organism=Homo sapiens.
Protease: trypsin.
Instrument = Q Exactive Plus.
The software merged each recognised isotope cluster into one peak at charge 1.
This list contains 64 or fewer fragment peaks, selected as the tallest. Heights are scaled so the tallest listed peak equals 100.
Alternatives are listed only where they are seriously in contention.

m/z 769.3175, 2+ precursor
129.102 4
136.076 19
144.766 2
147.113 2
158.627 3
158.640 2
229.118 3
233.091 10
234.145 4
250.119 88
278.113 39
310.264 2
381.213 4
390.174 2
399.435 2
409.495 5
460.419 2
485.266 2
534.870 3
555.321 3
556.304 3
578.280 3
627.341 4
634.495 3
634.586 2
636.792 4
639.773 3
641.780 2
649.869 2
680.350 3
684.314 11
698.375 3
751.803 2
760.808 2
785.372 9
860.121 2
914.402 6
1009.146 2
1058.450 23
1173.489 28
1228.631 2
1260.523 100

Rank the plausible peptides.
NYSDGSETSSEFSK
Certainty: 0.99

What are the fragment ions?
y1 147.113, y2 234.145, y3 381.213, y6 684.314, y7 785.372, y8 914.402, y10 1058.450, y11 1173.489, y12 1260.523, b2 278.113, y1-H2O 129.102, a2 250.119, parent-NH3++ 760.808, imm. Y 136.076

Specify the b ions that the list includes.
b2.

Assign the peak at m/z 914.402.
m/z 914.402 is y8: the last 8 residues (ETSSEFSK), charge 1+.

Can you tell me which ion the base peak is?
m/z 1260.523 is due to y12, that is, the last 12 residues (SDGSETSSEFSK), charge 1+.